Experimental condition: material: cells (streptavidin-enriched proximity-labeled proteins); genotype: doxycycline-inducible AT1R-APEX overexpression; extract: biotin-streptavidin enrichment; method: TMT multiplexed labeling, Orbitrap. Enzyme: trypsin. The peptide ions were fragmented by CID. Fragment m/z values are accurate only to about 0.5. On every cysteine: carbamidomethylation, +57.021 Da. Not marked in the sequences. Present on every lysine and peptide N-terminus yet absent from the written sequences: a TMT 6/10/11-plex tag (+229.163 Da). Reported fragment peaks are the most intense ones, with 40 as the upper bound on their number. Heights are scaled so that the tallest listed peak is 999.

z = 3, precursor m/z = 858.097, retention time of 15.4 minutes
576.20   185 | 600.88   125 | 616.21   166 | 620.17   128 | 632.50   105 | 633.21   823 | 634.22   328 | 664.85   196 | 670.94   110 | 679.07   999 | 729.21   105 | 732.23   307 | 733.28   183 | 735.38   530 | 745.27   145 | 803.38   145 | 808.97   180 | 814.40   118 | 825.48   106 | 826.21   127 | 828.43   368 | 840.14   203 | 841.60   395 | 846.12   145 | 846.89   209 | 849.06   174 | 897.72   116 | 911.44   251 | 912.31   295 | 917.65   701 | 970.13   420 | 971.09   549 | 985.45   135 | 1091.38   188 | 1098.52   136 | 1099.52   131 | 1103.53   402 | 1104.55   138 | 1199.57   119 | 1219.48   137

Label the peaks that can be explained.
b3 620.17, b11^2 679.07, b12^2 735.38, y5-17 803.38, y13^2 or b13^2 828.43, y15^2 912.31, y6 917.65, b8 1091.38, y7 1103.53, y7+i 1104.55, y8-17 1199.57, b10 1219.48

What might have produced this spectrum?
1. TCEEPASSGAHIWPDDITK (confidence 0.99)